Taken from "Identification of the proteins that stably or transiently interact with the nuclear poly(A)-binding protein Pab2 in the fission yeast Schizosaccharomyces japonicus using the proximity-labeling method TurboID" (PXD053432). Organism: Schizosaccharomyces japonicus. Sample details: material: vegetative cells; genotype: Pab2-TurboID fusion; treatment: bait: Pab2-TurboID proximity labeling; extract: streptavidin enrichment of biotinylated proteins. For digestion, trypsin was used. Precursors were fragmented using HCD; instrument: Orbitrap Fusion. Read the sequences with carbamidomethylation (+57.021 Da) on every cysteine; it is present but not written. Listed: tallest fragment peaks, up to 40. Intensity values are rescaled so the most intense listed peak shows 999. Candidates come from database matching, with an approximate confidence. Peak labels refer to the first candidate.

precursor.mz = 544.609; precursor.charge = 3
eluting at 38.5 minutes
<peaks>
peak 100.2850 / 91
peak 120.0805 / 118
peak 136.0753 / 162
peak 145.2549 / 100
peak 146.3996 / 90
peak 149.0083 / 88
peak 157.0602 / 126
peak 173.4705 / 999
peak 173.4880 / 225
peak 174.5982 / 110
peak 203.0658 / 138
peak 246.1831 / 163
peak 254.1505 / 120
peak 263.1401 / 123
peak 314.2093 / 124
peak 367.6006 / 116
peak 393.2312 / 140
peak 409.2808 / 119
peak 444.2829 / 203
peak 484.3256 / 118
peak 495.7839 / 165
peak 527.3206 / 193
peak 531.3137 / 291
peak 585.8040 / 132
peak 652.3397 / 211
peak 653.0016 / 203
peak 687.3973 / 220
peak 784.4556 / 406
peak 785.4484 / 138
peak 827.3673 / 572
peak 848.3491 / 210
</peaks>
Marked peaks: {"246.1831": "y2", "531.3137": "y5", "687.3973": "y7", "784.4556": "y8", "203.0658": "b2", "848.3491": "b7", "254.1505": "int(PGV)", "120.0805": "imm(F)"}
First choice: SDFIHM[+15.9949]TPGVGLDVK
Confidence in the match: 90%
Modifications: oxidation on M6 | Elemental formula: C72H114N18O23S | Calculated mass: 1630.8025 Da | Backbone bonds with an ion: 5 of 14 | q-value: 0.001 | From protein: Orotidine 5'-phosphate decarboxylase (ura4, B6K3I0) | Position in protein: 192-206 | Protein's organism: Schizosaccharomyces japonicus